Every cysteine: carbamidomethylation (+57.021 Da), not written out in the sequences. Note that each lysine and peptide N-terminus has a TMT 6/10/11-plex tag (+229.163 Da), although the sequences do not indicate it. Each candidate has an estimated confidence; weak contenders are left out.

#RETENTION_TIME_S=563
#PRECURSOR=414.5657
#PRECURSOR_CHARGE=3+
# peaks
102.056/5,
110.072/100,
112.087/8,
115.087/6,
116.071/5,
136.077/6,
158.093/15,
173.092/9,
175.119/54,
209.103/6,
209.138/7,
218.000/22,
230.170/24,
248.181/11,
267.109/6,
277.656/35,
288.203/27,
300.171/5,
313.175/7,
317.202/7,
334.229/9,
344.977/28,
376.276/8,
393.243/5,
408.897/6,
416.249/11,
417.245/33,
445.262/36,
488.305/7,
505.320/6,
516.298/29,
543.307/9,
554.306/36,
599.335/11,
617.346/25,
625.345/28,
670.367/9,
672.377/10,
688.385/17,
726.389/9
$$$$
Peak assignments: 102.056 [imm E], 110.072 [imm H], 112.087 [imm R-NH3], 158.093 [y1-NH3], 173.092 [int(AT)], 175.119 [y1], 209.103 [int(AH)], 230.170 [cleaved tag], 267.109 [int(HE)], 277.656 [y4++], 288.203 [y2], 313.175 [y5++], 317.202 [b1], 417.245 [y3], 445.262 [b2], 488.305 [a3], 516.298 [b3], 554.306 [y4], 599.335 [b4-H2O], 617.346 [b4], 625.345 [y5], 670.367 [b5-H2O], 688.385 [b5], 726.389 [y6]
Likeliest peptide: SQATAHELR - firm, 99%
PTMs: only the fixed ones | Explained intensity: 78% | Backbone bonds with an ion: 8 of 8 | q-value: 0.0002 | Precursor neutral mass: 1240.675 Da | Order not shown by the fragments: none

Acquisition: Species: Rattus norvegicus. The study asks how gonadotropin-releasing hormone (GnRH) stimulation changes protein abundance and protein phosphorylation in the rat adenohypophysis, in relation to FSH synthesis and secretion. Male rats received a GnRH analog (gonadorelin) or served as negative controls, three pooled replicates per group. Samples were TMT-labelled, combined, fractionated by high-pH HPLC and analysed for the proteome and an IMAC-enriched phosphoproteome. Sample details: material: adenohypophysis; multiplexed conditions: negative control and GnRH (gonadorelin) treated. Proteolytic enzyme: trypsin. How were the spectra acquired? On Q Exactive HF, using HCD.